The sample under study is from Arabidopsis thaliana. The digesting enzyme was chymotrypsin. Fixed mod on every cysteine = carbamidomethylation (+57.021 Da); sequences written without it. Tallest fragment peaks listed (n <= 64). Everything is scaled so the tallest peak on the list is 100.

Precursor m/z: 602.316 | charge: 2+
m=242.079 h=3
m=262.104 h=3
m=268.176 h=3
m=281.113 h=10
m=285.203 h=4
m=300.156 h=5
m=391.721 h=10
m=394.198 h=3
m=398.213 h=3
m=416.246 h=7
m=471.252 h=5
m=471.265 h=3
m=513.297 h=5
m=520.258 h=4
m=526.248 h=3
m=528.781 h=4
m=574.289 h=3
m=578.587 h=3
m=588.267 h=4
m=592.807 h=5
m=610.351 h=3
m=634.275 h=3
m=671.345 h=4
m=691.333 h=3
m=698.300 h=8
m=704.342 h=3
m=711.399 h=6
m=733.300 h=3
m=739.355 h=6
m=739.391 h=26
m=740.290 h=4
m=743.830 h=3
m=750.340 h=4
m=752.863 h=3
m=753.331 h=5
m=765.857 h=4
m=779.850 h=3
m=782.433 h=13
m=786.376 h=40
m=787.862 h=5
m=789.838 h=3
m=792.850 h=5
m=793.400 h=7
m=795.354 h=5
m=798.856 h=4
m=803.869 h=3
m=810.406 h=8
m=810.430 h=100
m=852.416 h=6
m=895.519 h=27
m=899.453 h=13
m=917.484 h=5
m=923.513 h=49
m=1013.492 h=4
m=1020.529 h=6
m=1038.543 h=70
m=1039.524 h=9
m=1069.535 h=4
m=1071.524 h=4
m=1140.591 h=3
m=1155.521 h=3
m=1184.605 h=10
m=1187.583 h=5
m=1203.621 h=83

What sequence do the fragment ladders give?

The neutral mass calculated from the precursor m/z 602.316 and charge 2+ is 1202.617 Da.

y ladder, read from the C-terminal end, beginning with water plus a proton (19.018):
y2 281.113: +262.095 = a gap that fits D + F, or M + M (order open)
y3 394.198: +113.085 = L/I
y(n) 691.333: +297.135 = a gap (residues unknown)
Delta (MH+ - last y): 512.29 = a gap (residues unknown)

b ladder (N-terminus first), start = proton (1.007):
b2 285.203: +284.196 = a gap that fits K + R (order open)
b3 416.246: +131.043 = M
b4 513.297: +97.051 = P
b5 610.351: +97.054 = P
b6 739.391: +129.040 = E
b7 810.430: +71.039 = A
b8 923.513: +113.083 = L/I
b9 1038.543: +115.030 = D
Remaining mass between the last b ion and MH+ - H2O: 147.07 = F

Putting the steps together: (284.196 Da)MPPEALDF. This is not a full sequence. Read L as L or I.

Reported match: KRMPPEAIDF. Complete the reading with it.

284.196: KR, 284.196 by calculation
The whole peptide comes to 1202.612 Da, against 1202.617 measured.

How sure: secure
Fragment annotation: b2-17 (268.176), y2 (281.113), b2 (285.203), int(AID) (300.156), y3 (394.198), b3 (416.246), b4 (513.297), int(PEAID) (526.248), b5 (610.351), y6 (691.333), a6 (711.399), b6 (739.391), a7 (782.433), b7-17 (793.400), b7 (810.430), a8 (895.519), b8 (923.513), b9-18 (1020.529), b9 (1038.543), prec (1203.621)